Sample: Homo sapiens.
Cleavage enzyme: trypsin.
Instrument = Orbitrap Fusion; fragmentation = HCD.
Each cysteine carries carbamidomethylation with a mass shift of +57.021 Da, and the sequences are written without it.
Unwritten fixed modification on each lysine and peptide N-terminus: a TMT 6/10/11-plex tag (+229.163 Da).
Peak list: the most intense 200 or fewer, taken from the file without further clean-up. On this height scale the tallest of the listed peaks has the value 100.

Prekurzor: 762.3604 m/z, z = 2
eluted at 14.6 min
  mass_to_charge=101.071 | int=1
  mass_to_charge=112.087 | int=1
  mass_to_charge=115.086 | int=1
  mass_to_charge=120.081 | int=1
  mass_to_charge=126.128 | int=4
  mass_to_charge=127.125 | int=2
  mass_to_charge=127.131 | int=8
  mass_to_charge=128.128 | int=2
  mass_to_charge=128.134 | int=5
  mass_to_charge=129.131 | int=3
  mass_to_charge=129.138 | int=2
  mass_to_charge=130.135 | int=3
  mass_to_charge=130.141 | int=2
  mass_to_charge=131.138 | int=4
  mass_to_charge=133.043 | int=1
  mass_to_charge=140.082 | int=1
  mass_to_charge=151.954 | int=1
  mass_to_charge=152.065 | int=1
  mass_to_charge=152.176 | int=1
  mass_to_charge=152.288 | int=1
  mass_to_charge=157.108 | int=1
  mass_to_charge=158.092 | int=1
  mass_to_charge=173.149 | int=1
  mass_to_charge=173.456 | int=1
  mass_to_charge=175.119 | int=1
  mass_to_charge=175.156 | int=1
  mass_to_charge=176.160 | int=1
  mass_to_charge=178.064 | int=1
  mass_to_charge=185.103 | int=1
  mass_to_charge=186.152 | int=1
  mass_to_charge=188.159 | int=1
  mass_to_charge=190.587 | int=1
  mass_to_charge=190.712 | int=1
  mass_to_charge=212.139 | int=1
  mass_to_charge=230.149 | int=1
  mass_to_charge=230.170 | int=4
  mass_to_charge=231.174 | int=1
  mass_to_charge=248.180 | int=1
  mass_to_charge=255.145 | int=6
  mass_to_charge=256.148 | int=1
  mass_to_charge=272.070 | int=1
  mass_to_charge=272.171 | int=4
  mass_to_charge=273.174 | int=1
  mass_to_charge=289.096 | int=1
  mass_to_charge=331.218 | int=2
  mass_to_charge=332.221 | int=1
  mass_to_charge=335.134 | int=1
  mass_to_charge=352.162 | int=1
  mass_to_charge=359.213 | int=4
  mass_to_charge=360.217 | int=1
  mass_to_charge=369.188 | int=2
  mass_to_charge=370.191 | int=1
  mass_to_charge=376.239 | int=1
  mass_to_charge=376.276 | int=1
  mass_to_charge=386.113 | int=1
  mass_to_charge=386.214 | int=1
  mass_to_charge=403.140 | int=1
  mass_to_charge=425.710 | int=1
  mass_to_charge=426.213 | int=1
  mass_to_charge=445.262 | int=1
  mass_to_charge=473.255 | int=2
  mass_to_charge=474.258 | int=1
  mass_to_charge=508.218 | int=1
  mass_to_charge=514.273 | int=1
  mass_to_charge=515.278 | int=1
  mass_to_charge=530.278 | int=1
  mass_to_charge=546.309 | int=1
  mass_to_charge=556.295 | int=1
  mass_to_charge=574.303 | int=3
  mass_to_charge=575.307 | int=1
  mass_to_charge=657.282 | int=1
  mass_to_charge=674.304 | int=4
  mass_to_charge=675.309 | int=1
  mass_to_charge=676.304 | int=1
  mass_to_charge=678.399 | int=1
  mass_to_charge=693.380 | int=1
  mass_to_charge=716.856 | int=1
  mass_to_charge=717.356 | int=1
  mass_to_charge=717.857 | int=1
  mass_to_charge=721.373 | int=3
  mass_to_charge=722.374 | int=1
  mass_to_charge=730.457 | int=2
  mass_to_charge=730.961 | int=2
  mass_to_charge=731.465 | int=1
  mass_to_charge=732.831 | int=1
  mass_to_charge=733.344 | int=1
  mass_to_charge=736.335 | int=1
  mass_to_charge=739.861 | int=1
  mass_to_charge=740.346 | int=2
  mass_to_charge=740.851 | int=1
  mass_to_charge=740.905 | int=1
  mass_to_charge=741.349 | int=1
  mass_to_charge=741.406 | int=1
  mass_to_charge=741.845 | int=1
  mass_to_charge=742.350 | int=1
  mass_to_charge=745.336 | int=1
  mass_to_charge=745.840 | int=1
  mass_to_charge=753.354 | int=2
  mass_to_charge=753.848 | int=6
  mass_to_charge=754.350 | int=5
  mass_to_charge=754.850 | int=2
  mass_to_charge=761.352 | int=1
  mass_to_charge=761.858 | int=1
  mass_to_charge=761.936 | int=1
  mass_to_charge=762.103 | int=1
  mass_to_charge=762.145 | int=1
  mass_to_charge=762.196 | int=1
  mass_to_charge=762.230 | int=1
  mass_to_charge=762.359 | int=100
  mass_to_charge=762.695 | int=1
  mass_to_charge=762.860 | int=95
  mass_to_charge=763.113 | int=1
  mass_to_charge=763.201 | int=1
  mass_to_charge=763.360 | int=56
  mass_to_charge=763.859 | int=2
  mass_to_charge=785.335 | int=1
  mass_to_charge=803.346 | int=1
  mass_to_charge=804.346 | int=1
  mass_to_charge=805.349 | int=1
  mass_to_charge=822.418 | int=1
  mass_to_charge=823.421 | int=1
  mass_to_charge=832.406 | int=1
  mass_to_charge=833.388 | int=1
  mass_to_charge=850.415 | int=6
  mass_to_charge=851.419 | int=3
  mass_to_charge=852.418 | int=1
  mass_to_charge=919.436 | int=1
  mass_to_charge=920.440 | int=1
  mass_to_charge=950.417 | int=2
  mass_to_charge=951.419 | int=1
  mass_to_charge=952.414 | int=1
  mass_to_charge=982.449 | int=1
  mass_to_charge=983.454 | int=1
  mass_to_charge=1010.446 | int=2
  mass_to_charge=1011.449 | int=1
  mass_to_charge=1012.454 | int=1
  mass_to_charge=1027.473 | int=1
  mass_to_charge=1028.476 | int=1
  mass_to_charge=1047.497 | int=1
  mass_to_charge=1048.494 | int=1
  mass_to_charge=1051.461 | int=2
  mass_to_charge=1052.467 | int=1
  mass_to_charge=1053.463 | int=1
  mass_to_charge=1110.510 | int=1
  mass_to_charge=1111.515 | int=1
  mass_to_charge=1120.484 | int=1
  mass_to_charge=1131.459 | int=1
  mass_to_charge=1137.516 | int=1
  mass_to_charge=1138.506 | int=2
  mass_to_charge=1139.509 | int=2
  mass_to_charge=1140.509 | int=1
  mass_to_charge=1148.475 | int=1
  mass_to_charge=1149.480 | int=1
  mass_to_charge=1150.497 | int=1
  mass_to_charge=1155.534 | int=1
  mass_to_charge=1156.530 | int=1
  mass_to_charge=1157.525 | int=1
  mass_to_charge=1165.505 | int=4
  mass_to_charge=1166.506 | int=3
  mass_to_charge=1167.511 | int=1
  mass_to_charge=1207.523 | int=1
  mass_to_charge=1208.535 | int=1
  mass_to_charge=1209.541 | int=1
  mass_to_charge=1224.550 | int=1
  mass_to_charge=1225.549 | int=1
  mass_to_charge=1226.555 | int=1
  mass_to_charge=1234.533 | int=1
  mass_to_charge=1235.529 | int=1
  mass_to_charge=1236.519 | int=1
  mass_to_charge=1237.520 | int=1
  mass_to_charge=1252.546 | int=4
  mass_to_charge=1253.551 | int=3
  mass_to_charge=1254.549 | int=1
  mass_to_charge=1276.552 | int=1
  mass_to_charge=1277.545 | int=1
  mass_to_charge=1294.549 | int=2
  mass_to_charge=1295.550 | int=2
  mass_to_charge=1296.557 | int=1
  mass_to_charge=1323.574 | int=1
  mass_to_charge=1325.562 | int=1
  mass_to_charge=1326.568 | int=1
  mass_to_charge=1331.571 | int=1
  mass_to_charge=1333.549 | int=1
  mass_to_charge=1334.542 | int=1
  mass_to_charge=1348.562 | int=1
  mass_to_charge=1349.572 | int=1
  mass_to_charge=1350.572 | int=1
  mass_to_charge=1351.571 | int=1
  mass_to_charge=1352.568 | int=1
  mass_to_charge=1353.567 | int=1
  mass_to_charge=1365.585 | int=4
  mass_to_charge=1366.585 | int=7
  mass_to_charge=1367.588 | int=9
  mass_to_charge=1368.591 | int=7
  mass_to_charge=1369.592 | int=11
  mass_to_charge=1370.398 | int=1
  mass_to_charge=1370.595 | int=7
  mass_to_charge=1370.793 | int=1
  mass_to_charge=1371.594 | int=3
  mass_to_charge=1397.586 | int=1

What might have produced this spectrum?
1) ENTFECQNPR [0.99]

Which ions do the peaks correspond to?
762.359 prec^2
762.860 prec^2+i
763.360 prec^2+2i
127.131 tag reporter
850.415 b5
255.145 y2-NH3
753.848 prec-NH3^2
128.134 tag reporter
754.350 prec-NH3^2+i
126.128 tag reporter
230.170 tag ion
272.171 y2
359.213 b1
1252.546 b8
131.138 tag reporter
1165.505 y9
674.304 y5
129.131 tag reporter
130.135 tag reporter
1253.551 b8+i
721.373 b4
1166.506 y9+i
574.303 b3
851.419 b5+i
127.125 tag reporter
753.354 prec-H2O^2
754.850 prec-NH3^2+2i
1138.506 b7
128.128 tag reporter
473.255 b2
1010.446 b6
1051.461 y8
129.138 tag reporter
331.218 a1
950.417 y7
369.188 y3-NH3
1139.509 b7+i
763.859 prec^2+3i
130.141 tag reporter
1254.549 b8+2i
803.346 y6
951.419 y7+i
675.309 y5+i
175.119 y1
1011.449 b6+i
722.374 b4+i
546.309 a3
1167.511 y9+2i
386.214 y3
1052.467 y8+i
1224.550 a8
822.418 a5
273.174 y2+i
1140.509 b7+2i
1235.529 b8-NH3
982.449 a6
514.273 y4
133.043 immonium C(cam)
1110.510 a7
158.092 y1-NH3
1225.549 a8+i
693.380 a4
852.418 b5+2i
1148.475 y9-NH3
112.087 immonium R-NH3
256.148 y2-NH3+i
1053.463 y8+2i
1111.515 a7+i
804.346 y6+i
952.414 y7+2i
120.081 immonium F
575.307 b3+i
360.217 b1+i
445.262 a2
983.454 a6+i
1149.480 y9-NH3+i
474.258 b2+i
289.096 internal-CQ
403.140 internal-CQN
1012.454 b6+2i
1234.533 b8-H2O
231.174 tag ion+i
101.071 immonium Q
370.191 y3-NH3+i
1226.555 a8+2i
785.335 y6-H2O
657.282 y5-NH3
157.108 y1-H2O
1120.484 b7-H2O
556.295 b3-H2O
805.349 y6+2i
332.221 a1+i
832.406 b5-H2O
515.278 y4+i
823.421 a5+i
833.388 b5-NH3

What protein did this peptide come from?
Lymphocyte antigen 6K (LY6K, Q17RY6), residues 49 to 58.